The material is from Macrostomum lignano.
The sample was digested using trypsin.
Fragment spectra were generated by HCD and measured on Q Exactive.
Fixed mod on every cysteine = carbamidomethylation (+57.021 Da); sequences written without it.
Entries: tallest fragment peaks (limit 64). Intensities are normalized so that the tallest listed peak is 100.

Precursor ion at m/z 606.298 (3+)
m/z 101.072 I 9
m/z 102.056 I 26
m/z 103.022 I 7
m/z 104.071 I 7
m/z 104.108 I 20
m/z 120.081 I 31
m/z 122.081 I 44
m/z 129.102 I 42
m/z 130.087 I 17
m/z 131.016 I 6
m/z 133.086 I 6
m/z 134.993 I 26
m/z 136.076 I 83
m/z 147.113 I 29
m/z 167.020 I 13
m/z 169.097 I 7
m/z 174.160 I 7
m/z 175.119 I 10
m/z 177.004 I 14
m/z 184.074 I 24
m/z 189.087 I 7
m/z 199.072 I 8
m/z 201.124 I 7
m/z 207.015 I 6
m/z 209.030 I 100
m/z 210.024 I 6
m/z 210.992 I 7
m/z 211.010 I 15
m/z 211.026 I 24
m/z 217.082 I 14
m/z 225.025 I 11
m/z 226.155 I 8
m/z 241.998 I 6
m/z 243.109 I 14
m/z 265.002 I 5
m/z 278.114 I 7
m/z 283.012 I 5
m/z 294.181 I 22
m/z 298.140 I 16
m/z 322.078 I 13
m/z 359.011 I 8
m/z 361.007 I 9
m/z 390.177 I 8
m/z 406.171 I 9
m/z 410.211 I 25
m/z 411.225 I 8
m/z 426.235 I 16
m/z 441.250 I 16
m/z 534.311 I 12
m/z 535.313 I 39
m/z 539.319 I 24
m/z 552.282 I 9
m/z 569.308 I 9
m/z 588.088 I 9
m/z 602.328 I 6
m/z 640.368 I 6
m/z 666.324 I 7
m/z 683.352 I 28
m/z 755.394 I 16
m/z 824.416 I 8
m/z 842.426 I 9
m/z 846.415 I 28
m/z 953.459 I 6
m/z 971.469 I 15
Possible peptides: {"KPAEITDSEYNQFFK": "99%"}
Molecular formula: C83H121N19O27
Calculated monoisotopic mass: 1815.8679 Da
Share of listed intensity explained: 48%
What each peak is: 136.076 Y immonium | 129.102 y1-H2O | 120.081 F immonium | 147.113 y1 | 846.415 y6 | 683.352 y5 | 102.056 E immonium | 539.319 b5 | 294.181 y2 | 130.087 y1-NH3 | 298.140 internal PAE | 755.394 b7 | 441.250 y3 | 426.235 b4 | 971.469 b9 | 101.072 Q immonium | 569.308 y4 | 842.426 b8 | 552.282 y4-NH3 | 406.171 internal YNQ | 824.416 b8-H2O | 411.225 internal PAEI | 226.155 b2 | 390.177 internal NQF | 666.324 y5-NH3 | 953.459 b9-H2O | 640.368 b6